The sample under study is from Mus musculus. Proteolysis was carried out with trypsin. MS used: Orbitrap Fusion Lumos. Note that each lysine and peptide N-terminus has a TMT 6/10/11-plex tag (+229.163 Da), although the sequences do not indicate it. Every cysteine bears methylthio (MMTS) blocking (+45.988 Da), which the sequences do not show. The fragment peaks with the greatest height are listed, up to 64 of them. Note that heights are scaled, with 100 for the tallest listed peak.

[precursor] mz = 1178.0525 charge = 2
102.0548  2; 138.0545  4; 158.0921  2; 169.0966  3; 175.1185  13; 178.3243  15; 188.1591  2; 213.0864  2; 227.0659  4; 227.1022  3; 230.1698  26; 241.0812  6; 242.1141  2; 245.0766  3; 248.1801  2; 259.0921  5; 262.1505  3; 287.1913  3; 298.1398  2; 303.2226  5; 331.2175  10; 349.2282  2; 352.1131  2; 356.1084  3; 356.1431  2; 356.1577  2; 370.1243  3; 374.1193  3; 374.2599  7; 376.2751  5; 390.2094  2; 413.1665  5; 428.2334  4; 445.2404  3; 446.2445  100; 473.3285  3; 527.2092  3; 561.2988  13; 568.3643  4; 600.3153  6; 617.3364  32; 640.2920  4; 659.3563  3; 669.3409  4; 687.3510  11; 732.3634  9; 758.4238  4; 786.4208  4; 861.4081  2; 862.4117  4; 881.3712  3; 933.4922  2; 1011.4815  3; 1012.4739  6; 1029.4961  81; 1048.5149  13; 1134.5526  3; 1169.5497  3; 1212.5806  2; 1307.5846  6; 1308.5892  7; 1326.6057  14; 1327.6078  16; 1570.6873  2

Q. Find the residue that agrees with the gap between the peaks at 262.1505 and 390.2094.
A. The step is 128.0589; glutamine (Q) has residue mass 128.0586 and matches it.

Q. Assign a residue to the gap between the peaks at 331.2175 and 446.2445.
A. The spacing comes out at 115.0270. That corresponds to asparagine (N) with deamidation, residue mass 115.0269.

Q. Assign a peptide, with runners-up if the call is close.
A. TN[Deamidated]PGSVFDYDPAEDNIQSR
Assignment confidence: 0.99

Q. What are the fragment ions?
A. 102.0548 imm(E) | 158.0921 y1-NH3 | 169.0966 int(PA) | 175.1185 y1 | 213.0864 int(N[Deamidated]P) | 227.0659 int(ED-H2O) | 230.1698 intact tag | 242.1141 int(PGS) | 245.0766 int(ED) | 262.1505 y2 | 298.1398 int(PAE) | 303.2226 a1 | 331.2175 b1 | 390.2094 y3 | 413.1665 int(DPAE) | 428.2334 b2-H2O | 446.2445 b2 | 527.2092 int(PAEDN) | 600.3153 b4 | 617.3364 y5 | 640.2920 int(PAEDNI) | 659.3563 a5 | 669.3409 b5-H2O | 687.3510 b5 | 732.3634 y6 | 758.4238 a6 | 786.4208 b6 | 861.4081 y7 | 933.4922 b7 | 1011.4815 y9-H2O | 1012.4739 y9-NH3 | 1029.4961 y9 | 1048.5149 b8 | 1307.5846 y11 | 1308.5892 b10-H2O | 1326.6057 b10 | 1327.6078 b10 iso1

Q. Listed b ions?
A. b1, b2, b4, b5, b6, b7, b8 and b10.

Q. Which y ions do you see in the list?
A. y1, y2, y3, y5, y6, y7, y9 and y11.